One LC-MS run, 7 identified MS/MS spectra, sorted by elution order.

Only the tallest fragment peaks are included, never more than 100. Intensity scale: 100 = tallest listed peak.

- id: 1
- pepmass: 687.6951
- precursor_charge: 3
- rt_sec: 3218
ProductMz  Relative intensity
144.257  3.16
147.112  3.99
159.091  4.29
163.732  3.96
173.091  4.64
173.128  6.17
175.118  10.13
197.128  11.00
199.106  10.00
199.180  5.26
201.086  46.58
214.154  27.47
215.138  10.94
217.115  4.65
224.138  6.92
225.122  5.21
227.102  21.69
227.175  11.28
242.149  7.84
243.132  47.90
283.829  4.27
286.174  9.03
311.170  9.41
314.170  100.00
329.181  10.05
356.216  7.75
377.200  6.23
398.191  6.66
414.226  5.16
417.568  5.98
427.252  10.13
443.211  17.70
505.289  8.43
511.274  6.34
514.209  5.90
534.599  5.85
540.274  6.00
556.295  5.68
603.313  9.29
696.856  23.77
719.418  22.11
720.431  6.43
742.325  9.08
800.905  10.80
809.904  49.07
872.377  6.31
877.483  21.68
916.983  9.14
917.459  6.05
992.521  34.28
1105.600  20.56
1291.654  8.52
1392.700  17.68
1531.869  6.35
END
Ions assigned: 175.118 = y1 | 377.200 = y3 | 505.289 = y4 | 719.418 = y6 | 877.483 = y8 | 992.521 = y9 | 1105.600 = y10 | 1291.654 = y12 | 1392.700 = y13 | 696.856 = y13^2 | 809.904 = y15^2 | 242.149 = b2 | 329.181 = b3 | 800.905 = y15-H2O^2 | 224.138 = b2-H2O | 225.122 = b2-NH3 | 311.170 = b3-H2O | 214.154 = a2 | 173.091 = internal-AT | 197.128 = internal-TL-H2O | 199.106 = internal-PE-CO | 215.138 = internal-TL | 227.102 = internal-PE | 243.132 = internal-EL | 286.174 = internal-ATL | 514.209 = internal-PETGE
Proposed peptide: QLSLPETGELDSATLKAMR as its M+1 isotope (0.90)
Molecular formula: C87H150N24O31S
Share of listed intensity explained: 57%
Precursor neutral mass: 2060.063 Da (M+1 peak)

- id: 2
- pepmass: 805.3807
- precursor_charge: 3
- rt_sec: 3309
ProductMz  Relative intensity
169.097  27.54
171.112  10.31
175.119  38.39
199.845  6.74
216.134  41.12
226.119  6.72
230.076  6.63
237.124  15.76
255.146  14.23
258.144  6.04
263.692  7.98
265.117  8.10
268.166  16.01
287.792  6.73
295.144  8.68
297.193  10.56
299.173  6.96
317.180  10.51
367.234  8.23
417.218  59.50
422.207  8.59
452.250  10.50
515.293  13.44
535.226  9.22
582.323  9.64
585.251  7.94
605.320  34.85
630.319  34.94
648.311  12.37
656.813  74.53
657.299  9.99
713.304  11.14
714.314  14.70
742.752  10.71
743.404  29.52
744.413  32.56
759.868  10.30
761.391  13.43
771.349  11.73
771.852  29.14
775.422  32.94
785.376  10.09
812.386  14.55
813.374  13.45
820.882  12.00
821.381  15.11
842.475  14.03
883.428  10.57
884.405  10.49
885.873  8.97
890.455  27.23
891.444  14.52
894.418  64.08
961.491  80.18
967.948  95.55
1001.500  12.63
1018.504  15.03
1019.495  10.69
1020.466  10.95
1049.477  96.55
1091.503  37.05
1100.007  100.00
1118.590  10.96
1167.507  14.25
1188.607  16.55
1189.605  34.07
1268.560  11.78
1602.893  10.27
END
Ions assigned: 175.119 = y1 | 417.218 = y3 | 656.813 = y9^2 | 714.314 = y10^2 | 771.349 = y11^2 | 820.882 = y12^2 | 894.418 = y13^2 | 967.948 = y14^2 | 1049.477 = y15^2 | 1100.007 = y16^2 | 216.134 = b2 | 317.180 = b3 | 1019.495 = y7-H2O | 1020.466 = y7-NH3 | 1091.503 = y16-NH3^2 | 299.173 = b3-H2O | 230.076 = internal-ND | 237.124 = internal-TY-CO | 265.117 = internal-TY | 295.144 = internal-FF | 821.381 = y12^2 iso1
Proposed peptide: SKTYFFVNDQFWRYDNQR (0.99)
Molecular formula: C112H152N30O31
Error: -1.5 ppm
Share of listed intensity explained: 49%
Precursor neutral mass: 2413.120 Da

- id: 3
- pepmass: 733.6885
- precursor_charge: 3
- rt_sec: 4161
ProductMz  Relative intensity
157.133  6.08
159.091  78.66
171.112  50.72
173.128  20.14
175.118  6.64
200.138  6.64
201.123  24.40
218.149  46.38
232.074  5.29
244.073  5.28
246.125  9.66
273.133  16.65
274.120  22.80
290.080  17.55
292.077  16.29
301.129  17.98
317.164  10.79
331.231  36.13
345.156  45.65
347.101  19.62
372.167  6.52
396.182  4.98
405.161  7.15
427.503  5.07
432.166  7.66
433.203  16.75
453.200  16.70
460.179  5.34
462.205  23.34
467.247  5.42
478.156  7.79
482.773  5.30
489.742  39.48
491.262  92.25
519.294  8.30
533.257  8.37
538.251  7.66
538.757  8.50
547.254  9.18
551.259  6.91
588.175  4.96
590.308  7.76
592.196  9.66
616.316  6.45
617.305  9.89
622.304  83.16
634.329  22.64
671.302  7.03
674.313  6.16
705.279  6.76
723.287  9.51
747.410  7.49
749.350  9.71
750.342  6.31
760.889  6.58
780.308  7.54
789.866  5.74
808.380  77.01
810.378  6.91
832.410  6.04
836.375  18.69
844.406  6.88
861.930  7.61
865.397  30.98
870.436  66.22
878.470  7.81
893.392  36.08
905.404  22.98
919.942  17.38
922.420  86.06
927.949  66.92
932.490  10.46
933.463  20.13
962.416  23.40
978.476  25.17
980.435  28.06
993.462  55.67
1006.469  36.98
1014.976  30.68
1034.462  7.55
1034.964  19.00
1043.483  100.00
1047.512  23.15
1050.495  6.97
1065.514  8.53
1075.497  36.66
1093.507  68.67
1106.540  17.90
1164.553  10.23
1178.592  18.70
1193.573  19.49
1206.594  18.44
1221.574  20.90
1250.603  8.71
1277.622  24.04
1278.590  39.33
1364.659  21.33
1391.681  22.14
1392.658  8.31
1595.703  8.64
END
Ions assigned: 218.149 = y2 | 331.231 = y3 | 491.262 = y4 | 622.304 = y5 | 808.380 = y6 | 922.420 = y7 | 993.462 = y8 | 1106.540 = y9 | 1193.573 = y10 | 870.436 = y15^2 | 927.949 = y16^2 | 345.156 = b3 | 460.179 = b4 | 836.375 = b7 | 893.392 = b8 | 1006.469 = b9 | 1093.507 = b10 | 547.254 = b10^2 | 1206.594 = b11 | 1277.622 = b12 | 1391.681 = b13 | 200.138 = y2-H2O | 201.123 = y2-NH3 | 396.182 = y6-NH3^2 | 905.404 = y7-NH3 | 453.200 = y7-NH3^2 | 861.930 = y15-NH3^2 | 1075.497 = b10-H2O | 538.251 = b10-H2O^2 | 317.164 = a3 | 865.397 = a8 | 978.476 = a9 | 1065.514 = a10 | 1178.592 = a11 | 171.112 = internal-GI | 246.125 = internal-C[Carbamidomethyl]L-CO | 273.133 = internal-NW-CO | 274.120 = internal-C[Carbamidomethyl]L | 292.077 = internal-MC[Carbamidomethyl] | 301.129 = internal-NW | 372.167 = internal-ANW | 405.161 = internal-MC[Carbamidomethyl]L | 432.166 = internal-NWM | 478.156 = internal-WMC[Carbamidomethyl] | 592.196 = internal-NWMC[Carbamidomethyl] | 159.091 = W immonium | 538.757 = b10-H2O^2 iso1
Proposed peptide: [Carbamyl]-LGMDGYRGISLANWMC[Carbamidomethyl]LAK (0.99)
Molecular formula: C95H151N27O27S3
Error: +0.1 ppm
Share of listed intensity explained: 65%
Precursor neutral mass: 2198.044 Da

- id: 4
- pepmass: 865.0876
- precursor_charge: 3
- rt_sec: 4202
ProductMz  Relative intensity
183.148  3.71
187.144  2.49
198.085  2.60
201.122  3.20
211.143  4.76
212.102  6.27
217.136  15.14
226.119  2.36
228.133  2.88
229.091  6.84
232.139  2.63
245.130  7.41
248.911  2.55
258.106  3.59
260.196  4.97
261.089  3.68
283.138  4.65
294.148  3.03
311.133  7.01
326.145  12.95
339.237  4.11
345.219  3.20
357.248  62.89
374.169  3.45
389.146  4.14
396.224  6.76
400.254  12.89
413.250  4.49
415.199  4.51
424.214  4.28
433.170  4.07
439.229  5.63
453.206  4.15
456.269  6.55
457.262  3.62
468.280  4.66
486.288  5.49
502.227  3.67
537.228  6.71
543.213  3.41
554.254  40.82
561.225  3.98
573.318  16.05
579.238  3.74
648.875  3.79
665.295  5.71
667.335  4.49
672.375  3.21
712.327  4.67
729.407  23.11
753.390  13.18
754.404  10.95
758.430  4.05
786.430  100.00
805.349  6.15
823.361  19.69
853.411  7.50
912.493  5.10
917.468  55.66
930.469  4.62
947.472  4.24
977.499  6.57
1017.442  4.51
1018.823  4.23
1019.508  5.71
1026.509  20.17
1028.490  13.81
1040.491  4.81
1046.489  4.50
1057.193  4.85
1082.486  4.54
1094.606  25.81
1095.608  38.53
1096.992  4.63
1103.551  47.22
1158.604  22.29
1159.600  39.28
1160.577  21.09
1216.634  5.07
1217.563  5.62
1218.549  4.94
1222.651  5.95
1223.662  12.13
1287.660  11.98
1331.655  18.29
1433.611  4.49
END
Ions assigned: 260.196 = y2 | 357.248 = y3 | 486.288 = y4 | 573.318 = y5 | 729.407 = y7 | 786.430 = y8 | 917.468 = y9 | 1103.551 = y10 | 1216.634 = y11 | 1331.655 = y12 | 245.130 = b2 | 374.169 = b3 | 502.227 = b4 | 665.295 = b5 | 823.361 = b7 | 339.237 = y3-H2O | 468.280 = y4-H2O | 805.349 = b7-H2O | 1017.442 = b9-NH3 | 217.136 = a2 | 183.148 = internal-PL-CO | 211.143 = internal-PL | 212.102 = internal-PN | 228.133 = internal-NI | 229.091 = internal-NN | 258.106 = internal-EQ | 261.089 = internal-ME | 326.145 = internal-PNN | 389.146 = internal-MEQ | 439.229 = internal-PNNI | 554.254 = internal-PNNID | 667.335 = internal-PNNIDI
Proposed peptide: LMEQYGTPNNIDIWMGGVSEPLK as its M+1 isotope (0.85)
Molecular formula: C115H178N28O36S2
Share of listed intensity explained: 54%
Precursor neutral mass: 2592.241 Da (M+1 peak)

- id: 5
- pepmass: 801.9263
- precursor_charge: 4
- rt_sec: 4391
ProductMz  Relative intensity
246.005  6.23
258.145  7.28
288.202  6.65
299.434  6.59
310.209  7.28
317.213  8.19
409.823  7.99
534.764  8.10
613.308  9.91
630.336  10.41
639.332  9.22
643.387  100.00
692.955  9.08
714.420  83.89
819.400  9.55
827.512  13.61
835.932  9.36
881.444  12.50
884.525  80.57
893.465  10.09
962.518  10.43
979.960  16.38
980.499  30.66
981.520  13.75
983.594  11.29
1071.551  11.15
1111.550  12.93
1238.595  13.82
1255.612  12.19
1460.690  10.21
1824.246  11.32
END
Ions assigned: 288.202 = y2 | 643.387 = y6 | 714.420 = y7 | 827.512 = y8 | 884.525 = y9 | 983.594 = y10 | 310.209 = b3 | 979.960 = b16^2
Proposed peptide: VPLQQNFQDNQFQGKWYVVGLAGNAILR as its M+1 isotope (0.90)
Molecular formula: C147H223N41O40
Share of listed intensity explained: 56%
Precursor neutral mass: 3203.676 Da (M+1 peak)

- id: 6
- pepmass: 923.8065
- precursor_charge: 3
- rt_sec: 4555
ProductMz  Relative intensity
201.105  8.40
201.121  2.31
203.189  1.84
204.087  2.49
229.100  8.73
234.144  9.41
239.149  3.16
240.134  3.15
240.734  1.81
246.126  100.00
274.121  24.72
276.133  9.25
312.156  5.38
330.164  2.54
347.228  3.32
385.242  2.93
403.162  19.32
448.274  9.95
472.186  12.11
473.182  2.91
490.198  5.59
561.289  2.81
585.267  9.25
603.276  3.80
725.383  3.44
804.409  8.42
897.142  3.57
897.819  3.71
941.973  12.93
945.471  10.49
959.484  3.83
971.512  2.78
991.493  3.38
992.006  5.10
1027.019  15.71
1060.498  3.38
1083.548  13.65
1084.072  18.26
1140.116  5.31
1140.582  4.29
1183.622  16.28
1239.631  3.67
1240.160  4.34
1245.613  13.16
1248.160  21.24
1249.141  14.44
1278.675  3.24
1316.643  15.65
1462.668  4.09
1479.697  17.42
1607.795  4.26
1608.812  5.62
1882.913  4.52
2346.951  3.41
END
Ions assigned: 234.144 = y2 | 347.228 = y3 | 448.274 = y4 | 725.383 = y6 | 945.471 = y8 | 1060.498 = y9 | 1245.613 = y11 | 1316.643 = y12 | 1479.697 = y13 | 1607.795 = y14 | 804.409 = y14^2 | 1882.913 = y16 | 941.973 = y16^2 | 991.493 = y17^2 | 1027.019 = y18^2 | 1083.548 = y19^2 | 1140.116 = y20^2 | 1183.622 = y21^2 | 1248.160 = y22^2 | 274.121 = b2 | 403.162 = b3 | 490.198 = b4 | 603.276 = b5 | 1462.668 = y13-NH3 | 1239.631 = y22-NH3^2 | 472.186 = b4-H2O | 585.267 = b5-H2O | 246.126 = a2 | 201.121 = internal-SL | 276.133 = internal-FQ | 312.156 = internal-IES-H2O | 330.164 = internal-IES | 385.242 = internal-SLIA | 1608.812 = y14 iso1
Proposed peptide: C[Carbamidomethyl]IESLIAVFQKYAGKDGYNYTLSK as its M+1 isotope (0.90)
Molecular formula: C126H194N30O38S
Share of listed intensity explained: 80%
Precursor neutral mass: 2768.398 Da (M+1 peak)

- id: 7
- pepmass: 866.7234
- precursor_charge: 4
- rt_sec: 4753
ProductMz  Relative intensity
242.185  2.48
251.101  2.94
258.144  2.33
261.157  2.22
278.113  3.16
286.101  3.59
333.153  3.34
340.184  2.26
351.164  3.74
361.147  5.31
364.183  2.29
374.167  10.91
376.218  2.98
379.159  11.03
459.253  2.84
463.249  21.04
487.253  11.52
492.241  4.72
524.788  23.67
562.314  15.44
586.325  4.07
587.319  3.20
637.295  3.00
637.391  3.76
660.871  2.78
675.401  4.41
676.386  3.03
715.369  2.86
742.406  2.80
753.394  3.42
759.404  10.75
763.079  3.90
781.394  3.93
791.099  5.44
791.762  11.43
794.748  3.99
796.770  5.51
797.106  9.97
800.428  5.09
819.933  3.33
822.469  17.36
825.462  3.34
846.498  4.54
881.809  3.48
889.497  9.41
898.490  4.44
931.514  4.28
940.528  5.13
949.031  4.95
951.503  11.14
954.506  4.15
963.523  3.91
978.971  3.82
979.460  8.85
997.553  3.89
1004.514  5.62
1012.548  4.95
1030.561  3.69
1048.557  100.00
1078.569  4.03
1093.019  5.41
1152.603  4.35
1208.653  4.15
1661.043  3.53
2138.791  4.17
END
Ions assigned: 376.218 = y3 | 463.249 = y4 | 562.314 = y5 | 675.401 = y6 | 822.469 = y7 | 951.503 = y8 | 1048.557 = y9 | 524.788 = y9^2 | 379.159 = b4 | 492.241 = b5 | 846.498 = b8 | 825.462 = b15^2 | 889.497 = b16^2 | 1078.569 = b19^2 | 1208.653 = b21^2 | 258.144 = y2-NH3 | 1030.561 = y9-H2O | 361.147 = b4-H2O | 587.319 = b6-H2O | 931.514 = b17-NH3^2 | 1012.548 = b18-H2O^2 | 351.164 = a4 | 242.185 = internal-LK | 251.101 = internal-SY | 261.157 = internal-FL | 278.113 = internal-YN | 340.184 = internal-LPE | 364.183 = internal-SYI | 374.167 = internal-PEF | 487.253 = internal-FLPE | 586.325 = internal-PEFLV
Proposed peptide: GASYILKLANRLYGEKTYNFLPEFLVSTQK (0.90)
Molecular formula: C162H251N39O45
Error: +2.7 ppm
Share of listed intensity explained: 66%
Precursor neutral mass: 3462.864 Da

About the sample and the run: The sample is from Homo sapiens. Conditions of this sample: material: urine; method: MStern blot, Q Exactive, 75 min gradient, DDA. Proteolysis was carried out with trypsin. How were the ions fragmented? By HCD.